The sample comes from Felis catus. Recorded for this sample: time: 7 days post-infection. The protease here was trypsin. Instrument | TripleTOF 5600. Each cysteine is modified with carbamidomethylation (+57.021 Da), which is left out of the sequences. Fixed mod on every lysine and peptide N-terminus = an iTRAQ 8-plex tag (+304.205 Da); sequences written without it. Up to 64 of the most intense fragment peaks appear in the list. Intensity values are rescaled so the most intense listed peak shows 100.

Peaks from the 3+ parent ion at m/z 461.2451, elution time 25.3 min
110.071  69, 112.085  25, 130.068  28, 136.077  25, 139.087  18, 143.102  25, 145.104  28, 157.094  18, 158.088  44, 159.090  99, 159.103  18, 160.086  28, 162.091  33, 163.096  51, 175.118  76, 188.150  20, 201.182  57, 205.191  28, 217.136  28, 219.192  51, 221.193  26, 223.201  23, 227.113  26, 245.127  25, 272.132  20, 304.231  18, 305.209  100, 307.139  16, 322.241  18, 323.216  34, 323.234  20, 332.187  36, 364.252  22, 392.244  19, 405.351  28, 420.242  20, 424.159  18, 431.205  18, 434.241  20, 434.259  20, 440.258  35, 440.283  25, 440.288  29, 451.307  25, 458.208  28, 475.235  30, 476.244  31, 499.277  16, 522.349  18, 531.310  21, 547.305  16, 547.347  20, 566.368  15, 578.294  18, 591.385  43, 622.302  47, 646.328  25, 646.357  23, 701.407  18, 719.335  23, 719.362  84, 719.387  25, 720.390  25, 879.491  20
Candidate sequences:
1. SRDPFWNR	0.99
Modifications: only the fixed ones
Bonds covered: 5 of 7
Source protein: Nucleoporin 155 (NUP155, A0ABI7ZY25)
Location: 1309-1316
Organism: Felis catus
Observed mass: 1380.713 Da
Stretches of unproven order: R2-D3, W6-N7
Identified fragments:
| m/z | ion |
|---|---|
| 175.118 | y1 +R |
| 475.235 | y3 +WN |
| 622.302 | y4 +F |
| 719.362 | y5 +P |
| 392.244 | b1 +S |
| 332.187 | b3^2 +RD |
| 272.132 | y2-NH3 |
| 458.208 | y3-NH3 |
| 531.310 | b2-NH3 |
| 646.357 | b3-NH3 |
| 364.252 | a1 |
| 431.205 | internal-PFW |
| 112.085 | imm(R-NH3) |
| 159.090 | imm(W) |
| 305.209 | tag ion |